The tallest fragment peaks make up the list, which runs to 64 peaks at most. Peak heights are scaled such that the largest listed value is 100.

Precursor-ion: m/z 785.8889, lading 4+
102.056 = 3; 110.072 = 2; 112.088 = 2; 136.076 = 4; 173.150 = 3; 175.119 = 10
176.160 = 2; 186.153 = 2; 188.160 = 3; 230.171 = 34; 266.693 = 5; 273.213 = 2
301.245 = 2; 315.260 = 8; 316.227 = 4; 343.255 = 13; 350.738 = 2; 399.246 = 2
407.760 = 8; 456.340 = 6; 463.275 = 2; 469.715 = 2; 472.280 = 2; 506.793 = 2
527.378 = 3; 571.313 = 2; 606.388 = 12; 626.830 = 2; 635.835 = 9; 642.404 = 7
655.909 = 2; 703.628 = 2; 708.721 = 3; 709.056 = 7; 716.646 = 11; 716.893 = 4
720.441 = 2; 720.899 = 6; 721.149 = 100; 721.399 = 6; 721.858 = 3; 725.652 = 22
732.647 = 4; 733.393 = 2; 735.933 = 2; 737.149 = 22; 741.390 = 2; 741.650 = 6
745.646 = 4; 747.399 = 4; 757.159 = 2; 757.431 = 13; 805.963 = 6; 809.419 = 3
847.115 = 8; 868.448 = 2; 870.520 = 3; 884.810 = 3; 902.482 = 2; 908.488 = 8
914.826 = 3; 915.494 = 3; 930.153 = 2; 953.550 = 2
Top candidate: [TMT6plex]-IIADDLM[Oxidation]K[TMT6plex]QGDEES[Phospho]ENS[Phospho]VK[TMT6plex]R
Est. probability: 0.99
Modifications: a TMT 6/10/11-plex tag on the N-terminus, oxidation on M7, a TMT 6/10/11-plex tag on K8, phosphorylation on S14, phosphorylation on S17 and a TMT 6/10/11-plex tag on K19; Precursor mass error: +4.7 ppm; Share of listed intensity explained: 29%; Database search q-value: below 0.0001; Organism: Mus musculus; Precursor neutral mass: 3139.526 Da; Stretches of unproven order: M7-E12, E13-S17
Assigned peaks: y1 at 175.12; y2++ at 266.69; y3++ at 316.23; b1 at 343.26; b2 at 456.34; b3 at 527.38; b4 at 642.40; b5 at 757.43; b6 at 870.52; b12++ at 902.48; y4-H3PO4++ at 350.74; y5-H3PO4++ at 407.76; y6-H3PO4++ at 472.28; b7-CH4SO at 953.55; a1 at 315.26; imm(E) at 102.06; imm(R-NH3) at 112.09; whole tag at 230.17

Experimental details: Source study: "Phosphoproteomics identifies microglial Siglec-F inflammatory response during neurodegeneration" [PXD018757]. Organism(s): Mus musculus. Sample conditions: method: TMT labelled, phosphopeptide enrichment, LC-MS/MS. enzyme=trypsin. The method of fragmentation was HCD.